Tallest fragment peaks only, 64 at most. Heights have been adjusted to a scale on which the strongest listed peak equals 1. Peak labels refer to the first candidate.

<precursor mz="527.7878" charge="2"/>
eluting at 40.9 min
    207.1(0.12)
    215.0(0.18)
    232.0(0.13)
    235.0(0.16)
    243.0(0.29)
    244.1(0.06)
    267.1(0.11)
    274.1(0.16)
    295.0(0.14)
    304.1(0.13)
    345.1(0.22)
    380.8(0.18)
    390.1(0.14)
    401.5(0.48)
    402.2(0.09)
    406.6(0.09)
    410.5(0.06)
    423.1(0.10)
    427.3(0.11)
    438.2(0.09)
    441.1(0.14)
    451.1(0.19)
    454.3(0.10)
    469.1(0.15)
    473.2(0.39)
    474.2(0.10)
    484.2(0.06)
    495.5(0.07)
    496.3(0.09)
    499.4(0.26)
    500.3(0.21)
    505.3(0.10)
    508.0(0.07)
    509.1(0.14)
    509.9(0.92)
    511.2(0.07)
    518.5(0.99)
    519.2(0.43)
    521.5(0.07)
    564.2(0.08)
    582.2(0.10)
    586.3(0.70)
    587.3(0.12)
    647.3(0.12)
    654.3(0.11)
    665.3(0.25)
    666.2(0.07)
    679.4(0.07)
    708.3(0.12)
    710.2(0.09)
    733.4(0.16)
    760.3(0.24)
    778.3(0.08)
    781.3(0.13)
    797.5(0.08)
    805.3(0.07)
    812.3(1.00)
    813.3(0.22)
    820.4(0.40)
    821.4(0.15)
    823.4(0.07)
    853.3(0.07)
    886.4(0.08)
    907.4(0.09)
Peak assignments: 207.1 a2; 215.0 y2-NH3; 232.0 y2; 235.0 b2; 304.1 b3-H2O; 345.1 y3; 451.1 b4-H2O; 454.3 y8²⁺; 469.1 b4; 473.2 y4; 474.2 y4 M+1; 518.5 prec-H2O²⁺; 564.2 b5-H2O; 582.2 b5; 586.3 y5; 587.3 y5 M+1; 733.4 y6; 805.3 b7-H2O; 820.4 y7; 821.4 y7 M+1; 823.4 b7; 907.4 y8
Proposed peptide: FSSFLQIGR - high
Modifications: none | Matched intensity: 39% | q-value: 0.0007 | Measured neutral mass: 1053.561 Da | Stretches of unproven order: G8-R9

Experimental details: The spectra come from Orbitrap Fusion ETD, and fragmentation was by CID. The fragment scans are low resolution (about ±0.5 m/z). Material: synthetic peptides.